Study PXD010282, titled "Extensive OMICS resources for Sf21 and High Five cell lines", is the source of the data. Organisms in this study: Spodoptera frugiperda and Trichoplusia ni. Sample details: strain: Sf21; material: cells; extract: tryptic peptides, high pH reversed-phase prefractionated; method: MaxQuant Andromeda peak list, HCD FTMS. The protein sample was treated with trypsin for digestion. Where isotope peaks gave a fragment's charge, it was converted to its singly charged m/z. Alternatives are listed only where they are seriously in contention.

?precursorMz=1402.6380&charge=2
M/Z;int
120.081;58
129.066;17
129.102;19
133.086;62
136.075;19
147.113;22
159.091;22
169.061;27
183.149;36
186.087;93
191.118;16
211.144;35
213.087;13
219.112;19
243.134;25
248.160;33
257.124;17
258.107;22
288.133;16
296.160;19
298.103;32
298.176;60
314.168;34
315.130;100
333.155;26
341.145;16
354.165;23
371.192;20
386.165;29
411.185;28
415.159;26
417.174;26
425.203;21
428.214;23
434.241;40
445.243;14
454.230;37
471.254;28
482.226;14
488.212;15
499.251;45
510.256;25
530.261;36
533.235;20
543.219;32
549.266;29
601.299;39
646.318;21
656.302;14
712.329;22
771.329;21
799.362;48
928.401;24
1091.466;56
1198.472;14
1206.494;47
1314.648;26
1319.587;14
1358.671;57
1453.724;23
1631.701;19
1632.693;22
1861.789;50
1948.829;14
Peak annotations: y1 = 147.113 | y2 = 248.160 | y3 = 434.241 | y4 = 549.266 | y5 = 712.329 | y6 = 799.362 | y7 = 928.401 | y8 = 1091.466 | y9 = 1206.494 | y10 = 1319.587 | y14 = 1861.789 | y15 = 1948.829 | b2 = 186.087 | b3 = 315.130 | b4 = 428.214 | b5 = 499.251 | b6 = 646.318 | y1-H2O = 129.102 | y12-H2O = 1631.701 | y12-NH3 = 1632.693 | b2-NH3 = 169.061 | b3-NH3 = 298.103 | b4-NH3 = 411.185 | b5-NH3 = 482.226 | a5 = 471.254 | internal-PL-CO = 183.149 | internal-AF-CO = 191.118 | internal-PL = 211.144 | internal-PD = 213.087 | internal-AF = 219.112 | internal-EL = 243.134 | internal-QE = 258.107 | internal-WT = 288.133 | internal-ELA-H2O = 296.160 | internal-PLS = 298.176 | internal-ELA = 314.168 | internal-QEL = 371.192 | internal-PDW[+15.9949] = 415.159 | internal-FPLS = 445.243 | internal-PLSPD = 510.256 | internal-PDW[+15.9949]Q = 543.219 | internal-PDW[+15.9949]QI = 656.302 | internal-PDW[+15.9949]QID = 771.329 | imm. F = 120.081 | imm. Y = 136.075 | imm. W = 159.091
Assignment: GQELAFPLSPDW[+15.9949]QIDYESYDWTK
Probability: 70%